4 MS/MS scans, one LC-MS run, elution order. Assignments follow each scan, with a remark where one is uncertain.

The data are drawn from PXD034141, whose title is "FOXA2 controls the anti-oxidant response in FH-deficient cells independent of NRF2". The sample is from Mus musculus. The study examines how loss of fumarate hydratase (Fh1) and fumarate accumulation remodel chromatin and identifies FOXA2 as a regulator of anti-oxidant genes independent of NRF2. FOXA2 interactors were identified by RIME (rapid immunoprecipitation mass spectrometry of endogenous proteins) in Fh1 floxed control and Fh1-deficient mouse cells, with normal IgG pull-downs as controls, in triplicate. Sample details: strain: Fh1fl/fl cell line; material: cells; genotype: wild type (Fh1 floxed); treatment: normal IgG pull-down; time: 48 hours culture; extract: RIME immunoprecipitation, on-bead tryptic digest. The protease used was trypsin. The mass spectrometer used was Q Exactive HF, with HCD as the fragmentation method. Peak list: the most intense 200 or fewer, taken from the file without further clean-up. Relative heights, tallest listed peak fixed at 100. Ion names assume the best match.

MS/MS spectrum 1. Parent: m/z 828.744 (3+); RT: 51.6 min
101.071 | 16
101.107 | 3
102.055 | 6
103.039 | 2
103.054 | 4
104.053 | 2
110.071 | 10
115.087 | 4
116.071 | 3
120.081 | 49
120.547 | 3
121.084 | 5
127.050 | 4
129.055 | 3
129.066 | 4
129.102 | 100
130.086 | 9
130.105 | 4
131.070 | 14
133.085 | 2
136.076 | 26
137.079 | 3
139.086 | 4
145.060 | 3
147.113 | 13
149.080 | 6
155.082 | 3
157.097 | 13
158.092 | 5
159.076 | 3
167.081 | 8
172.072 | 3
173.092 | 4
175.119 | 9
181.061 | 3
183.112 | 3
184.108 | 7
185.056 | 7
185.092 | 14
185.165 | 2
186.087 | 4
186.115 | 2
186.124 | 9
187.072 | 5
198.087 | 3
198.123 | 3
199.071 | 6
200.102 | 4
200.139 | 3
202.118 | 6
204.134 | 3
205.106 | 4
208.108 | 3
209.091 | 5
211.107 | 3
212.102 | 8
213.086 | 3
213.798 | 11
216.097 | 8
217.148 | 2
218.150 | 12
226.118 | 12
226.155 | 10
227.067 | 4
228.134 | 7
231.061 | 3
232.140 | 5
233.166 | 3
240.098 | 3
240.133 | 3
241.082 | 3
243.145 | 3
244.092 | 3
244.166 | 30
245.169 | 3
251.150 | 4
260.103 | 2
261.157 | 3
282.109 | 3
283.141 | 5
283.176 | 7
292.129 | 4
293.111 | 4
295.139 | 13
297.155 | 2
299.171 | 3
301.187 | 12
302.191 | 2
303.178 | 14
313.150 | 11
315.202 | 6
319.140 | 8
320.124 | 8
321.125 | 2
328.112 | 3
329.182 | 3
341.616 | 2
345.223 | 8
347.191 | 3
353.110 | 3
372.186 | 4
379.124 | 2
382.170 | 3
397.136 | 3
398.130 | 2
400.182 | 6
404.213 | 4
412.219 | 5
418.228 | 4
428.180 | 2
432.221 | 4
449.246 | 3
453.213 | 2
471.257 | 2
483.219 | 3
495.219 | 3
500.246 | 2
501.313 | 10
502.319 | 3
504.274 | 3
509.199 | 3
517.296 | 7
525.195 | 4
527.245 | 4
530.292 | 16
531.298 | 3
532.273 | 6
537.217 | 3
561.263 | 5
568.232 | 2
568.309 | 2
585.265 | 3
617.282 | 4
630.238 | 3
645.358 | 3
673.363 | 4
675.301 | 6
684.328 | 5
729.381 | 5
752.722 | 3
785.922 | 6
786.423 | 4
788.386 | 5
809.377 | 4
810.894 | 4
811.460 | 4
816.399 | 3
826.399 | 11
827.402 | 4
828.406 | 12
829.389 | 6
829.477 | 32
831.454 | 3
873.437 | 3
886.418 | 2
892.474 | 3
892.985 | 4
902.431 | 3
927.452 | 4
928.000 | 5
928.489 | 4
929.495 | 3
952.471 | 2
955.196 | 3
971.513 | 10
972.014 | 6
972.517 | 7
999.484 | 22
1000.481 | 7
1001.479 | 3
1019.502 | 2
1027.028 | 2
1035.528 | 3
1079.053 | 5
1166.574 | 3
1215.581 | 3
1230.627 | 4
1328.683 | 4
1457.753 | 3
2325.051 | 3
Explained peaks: 147.11 y1+ +K, 244.17 y2+ +P, 315.20 y3+ +A, 530.29 y5+ +SQ, 928.00 y17++, 971.51 y18++ +S, 1079.05 y20++ +SQ, 231.06 b2+ +DD, 328.11 b3+ +P, 630.24 b6+ +SQS, 129.10 y1-H2O+, 130.09 y1-NH3+, 226.16 y2-H2O+, 1027.03 y19-NH3++, 397.14 b4-H2O+, 525.20 b5-H2O+, 101.07 immonium Q, 101.11 immonium K, 102.06 immonium E, 130.11 y1-H2O+ isotope, 245.17 y2+ isotope, 531.30 y5+ isotope, 972.01 y18++ isotope, 972.52 y18++ 2nd isotope
Leading candidate: DDPSQSTNVLGEAK[+27.9949]KLNESQAPK
Match probability: 20%
Close rivals: DDPSQSTNVLGEAKK[+27.9949]LNESQAPK (prob. 10%); DDPSQST[+27.9949]NVLGEAKKLNESQAPK (prob. 10%)

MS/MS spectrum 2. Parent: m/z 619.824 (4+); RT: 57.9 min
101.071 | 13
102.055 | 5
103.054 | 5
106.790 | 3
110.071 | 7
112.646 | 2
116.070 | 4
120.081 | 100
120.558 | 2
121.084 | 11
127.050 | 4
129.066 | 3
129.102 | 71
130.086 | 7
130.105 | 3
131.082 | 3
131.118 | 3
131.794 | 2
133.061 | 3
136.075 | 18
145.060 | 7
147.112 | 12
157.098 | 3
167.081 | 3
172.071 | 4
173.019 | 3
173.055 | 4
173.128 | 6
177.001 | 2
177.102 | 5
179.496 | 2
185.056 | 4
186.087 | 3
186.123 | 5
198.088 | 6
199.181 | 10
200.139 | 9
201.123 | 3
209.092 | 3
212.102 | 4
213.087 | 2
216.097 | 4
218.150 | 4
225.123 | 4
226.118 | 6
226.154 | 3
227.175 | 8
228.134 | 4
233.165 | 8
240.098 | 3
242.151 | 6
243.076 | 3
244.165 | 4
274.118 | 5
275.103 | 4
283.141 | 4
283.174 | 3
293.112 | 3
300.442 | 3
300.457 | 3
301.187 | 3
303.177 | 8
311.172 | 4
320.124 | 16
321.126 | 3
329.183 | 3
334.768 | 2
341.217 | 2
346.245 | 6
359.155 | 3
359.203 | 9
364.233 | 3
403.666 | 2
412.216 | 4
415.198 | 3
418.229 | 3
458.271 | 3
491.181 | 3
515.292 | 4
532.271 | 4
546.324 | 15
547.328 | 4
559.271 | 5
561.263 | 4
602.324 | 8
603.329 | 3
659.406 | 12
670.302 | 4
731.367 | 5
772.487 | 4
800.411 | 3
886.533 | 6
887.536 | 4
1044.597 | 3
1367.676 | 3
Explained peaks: 147.11 y1+ +K, 346.25 y3+ +AK, 546.32 y5+ +AE, 659.41 y6+ +L, 772.49 y7+ +L, 886.53 y8+ +N, 1044.60 y10+ +SA, 173.06 b2+ +N[+0.9840]G, 320.12 b3+ +F, 561.26 b5+ +IQ, 129.10 y1-H2O+, 130.09 y1-NH3+, 415.20 b4-H2O+, 145.06 a2+, 311.17 internal IQS-H2O, 329.18 internal IQS, 341.22 internal NLL, 359.16 internal KDD, 101.07 immonium Q, 102.06 immonium E, 120.08 immonium F, 121.08 immonium F isotope, 130.11 y1-H2O+ isotope, 321.13 b3+ isotope, 547.33 y5+ isotope, 887.54 y8+ isotope
Leading candidate: N[+0.9840]GFIQSLKDDPSQSANLLAEAKK as its M+1 isotope
Match probability: 90%
PTMs: deamidation on N1
Theoretical neutral mass: 2474.2653 Da

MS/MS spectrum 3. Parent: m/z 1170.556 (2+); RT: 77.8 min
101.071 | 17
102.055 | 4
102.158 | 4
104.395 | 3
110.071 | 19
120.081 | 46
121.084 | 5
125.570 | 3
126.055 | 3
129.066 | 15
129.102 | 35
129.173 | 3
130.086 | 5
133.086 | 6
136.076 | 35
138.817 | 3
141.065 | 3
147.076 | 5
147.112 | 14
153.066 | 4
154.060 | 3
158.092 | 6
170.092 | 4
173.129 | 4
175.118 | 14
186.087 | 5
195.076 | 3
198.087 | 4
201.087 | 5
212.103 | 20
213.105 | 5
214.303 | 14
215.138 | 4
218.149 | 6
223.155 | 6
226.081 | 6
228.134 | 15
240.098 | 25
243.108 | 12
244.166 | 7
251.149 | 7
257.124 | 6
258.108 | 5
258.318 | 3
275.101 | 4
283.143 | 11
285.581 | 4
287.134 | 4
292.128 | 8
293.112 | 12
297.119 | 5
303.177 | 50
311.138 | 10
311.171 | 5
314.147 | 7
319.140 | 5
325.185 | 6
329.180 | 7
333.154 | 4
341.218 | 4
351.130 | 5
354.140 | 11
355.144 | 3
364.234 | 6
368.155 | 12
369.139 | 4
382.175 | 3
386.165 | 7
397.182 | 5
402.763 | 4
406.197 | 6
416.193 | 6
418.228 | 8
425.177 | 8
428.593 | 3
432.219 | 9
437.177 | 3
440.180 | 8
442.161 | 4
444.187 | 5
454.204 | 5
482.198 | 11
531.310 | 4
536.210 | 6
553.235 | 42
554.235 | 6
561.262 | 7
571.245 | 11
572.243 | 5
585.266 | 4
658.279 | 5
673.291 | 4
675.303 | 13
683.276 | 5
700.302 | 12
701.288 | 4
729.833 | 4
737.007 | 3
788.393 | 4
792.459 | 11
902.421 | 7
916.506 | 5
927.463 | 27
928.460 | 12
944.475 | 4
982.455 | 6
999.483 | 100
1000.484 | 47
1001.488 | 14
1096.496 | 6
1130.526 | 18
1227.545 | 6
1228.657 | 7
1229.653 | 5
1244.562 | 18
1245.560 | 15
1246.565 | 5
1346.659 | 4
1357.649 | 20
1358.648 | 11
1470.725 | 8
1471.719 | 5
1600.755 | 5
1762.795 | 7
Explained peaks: 175.12 y1+ +R, 303.18 y2+ +Q, 432.22 y3+ +E, 561.26 y4+ +E, 675.30 y5+ +N, 788.39 y6+ +L, 902.42 y7+ +N, 999.48 y8+ +P, 257.12 b2+ +QQ, 158.09 y1-NH3+, 658.28 y5-NH3+, 982.46 y8-NH3+, 240.10 b2-NH3+, 397.18 b4-H2O+, 1762.80 b15-NH3+, 101.07 a1+, 287.13 internal QSA, 325.19 internal PNL, 341.22 internal ILN, 382.18 internal AFY, 406.20 internal YEI, 440.18 internal FYE, 102.06 immonium E, 120.08 immonium F, 136.08 immonium Y, 121.08 immonium F isotope, 1000.48 y8+ isotope, 1001.49 y8+ 2nd isotope
Leading candidate: QQSAFYEILNM[+15.9949]PNLNEEQR
Match probability: 98%
PTMs: oxidation on M11
Theoretical neutral mass: 2339.0852 Da

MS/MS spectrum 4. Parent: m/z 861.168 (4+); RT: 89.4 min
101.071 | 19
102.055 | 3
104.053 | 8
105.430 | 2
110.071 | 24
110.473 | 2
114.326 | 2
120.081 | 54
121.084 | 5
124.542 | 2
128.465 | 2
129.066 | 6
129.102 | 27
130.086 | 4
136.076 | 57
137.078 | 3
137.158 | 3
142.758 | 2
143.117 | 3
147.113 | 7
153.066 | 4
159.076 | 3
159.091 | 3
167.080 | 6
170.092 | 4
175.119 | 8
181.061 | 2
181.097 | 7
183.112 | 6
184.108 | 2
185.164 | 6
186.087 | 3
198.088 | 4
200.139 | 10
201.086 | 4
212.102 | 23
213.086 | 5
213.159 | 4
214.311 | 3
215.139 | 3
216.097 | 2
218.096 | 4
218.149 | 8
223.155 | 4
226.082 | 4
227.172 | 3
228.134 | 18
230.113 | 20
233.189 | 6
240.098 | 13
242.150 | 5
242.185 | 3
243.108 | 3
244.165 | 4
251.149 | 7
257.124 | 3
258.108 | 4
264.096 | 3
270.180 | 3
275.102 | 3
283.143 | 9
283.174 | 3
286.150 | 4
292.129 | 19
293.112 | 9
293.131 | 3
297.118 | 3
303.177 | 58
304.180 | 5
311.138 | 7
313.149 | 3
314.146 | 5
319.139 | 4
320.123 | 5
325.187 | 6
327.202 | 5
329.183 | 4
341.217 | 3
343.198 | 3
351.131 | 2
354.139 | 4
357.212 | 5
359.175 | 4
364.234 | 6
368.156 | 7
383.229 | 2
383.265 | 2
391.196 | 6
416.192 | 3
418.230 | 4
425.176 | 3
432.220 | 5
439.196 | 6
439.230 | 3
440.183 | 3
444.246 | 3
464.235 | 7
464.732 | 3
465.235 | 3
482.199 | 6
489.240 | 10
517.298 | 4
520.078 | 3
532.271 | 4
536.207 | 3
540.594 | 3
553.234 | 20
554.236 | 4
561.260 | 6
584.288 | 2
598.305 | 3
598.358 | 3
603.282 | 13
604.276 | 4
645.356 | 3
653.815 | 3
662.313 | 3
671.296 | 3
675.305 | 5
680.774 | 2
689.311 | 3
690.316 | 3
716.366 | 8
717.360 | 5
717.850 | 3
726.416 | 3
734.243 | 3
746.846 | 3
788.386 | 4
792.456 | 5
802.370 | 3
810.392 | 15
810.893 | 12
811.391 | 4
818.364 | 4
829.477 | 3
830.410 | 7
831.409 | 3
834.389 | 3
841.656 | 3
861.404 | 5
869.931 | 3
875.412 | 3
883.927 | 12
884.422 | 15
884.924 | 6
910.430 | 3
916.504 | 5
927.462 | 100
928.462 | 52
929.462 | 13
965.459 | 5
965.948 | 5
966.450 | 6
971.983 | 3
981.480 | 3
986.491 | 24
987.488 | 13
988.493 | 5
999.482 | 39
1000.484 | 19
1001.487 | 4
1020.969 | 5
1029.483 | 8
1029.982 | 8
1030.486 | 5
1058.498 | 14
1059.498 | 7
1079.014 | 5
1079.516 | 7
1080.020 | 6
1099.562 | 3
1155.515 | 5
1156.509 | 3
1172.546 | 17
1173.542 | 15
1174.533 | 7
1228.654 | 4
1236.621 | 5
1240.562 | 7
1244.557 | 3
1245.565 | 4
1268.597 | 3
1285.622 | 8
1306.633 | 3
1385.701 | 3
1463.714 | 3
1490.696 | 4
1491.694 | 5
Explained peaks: no ion series assigned
Leading candidate: unidentified